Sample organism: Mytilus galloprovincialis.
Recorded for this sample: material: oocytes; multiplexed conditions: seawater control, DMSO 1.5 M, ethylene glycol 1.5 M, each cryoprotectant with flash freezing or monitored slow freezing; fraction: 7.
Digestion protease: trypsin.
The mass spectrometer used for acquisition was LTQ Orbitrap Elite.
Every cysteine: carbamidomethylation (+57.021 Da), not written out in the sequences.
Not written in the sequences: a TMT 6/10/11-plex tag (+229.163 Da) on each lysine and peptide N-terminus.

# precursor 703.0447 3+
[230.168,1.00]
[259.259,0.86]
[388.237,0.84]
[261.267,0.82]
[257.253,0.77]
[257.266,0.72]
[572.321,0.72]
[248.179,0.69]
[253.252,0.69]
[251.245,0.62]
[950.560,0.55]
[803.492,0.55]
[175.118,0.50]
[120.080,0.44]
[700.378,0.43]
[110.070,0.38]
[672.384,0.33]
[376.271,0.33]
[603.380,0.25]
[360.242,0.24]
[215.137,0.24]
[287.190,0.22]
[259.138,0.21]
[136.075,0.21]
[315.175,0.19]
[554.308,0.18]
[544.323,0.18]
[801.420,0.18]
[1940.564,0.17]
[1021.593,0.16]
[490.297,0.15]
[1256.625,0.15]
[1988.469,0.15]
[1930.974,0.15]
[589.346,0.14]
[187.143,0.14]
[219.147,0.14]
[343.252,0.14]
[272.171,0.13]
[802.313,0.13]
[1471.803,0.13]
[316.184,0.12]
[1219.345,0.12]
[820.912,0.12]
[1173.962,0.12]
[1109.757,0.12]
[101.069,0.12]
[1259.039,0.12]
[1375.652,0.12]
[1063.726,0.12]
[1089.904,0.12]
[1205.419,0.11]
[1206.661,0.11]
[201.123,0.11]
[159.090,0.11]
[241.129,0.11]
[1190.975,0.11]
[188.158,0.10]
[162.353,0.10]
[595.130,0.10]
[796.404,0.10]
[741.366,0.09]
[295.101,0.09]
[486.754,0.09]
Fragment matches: 175.118 y1, 490.297 y4, 603.380 y5, 803.492 y7, 950.560 y8, 1021.593 y9, 287.190 b1, 388.237 b2, 572.321 b4, 700.378 b5, 801.420 b6, 259.138 y2-NH3, 554.308 b4-H2O, 360.242 a2, 544.323 a4, 672.384 a5, 316.184 int TIT, 101.069 imm. Q, 120.080 imm. F, 230.168 whole tag
Suggested sequence: GTPSQTGNNAFVTITITR (99%)
Elemental formula: C88[13C]4H152N25[15N]O30 | Calculated mass: 2106.1272 Da | Share of listed intensity explained: 42% | Bond coverage: 11 of 17 | Taxon: Mytilus galloprovincialis | Precursor neutral mass: 2106.112 Da | Order not shown by the fragments: P3-S4, G7-N9, V12-T13, T15-T17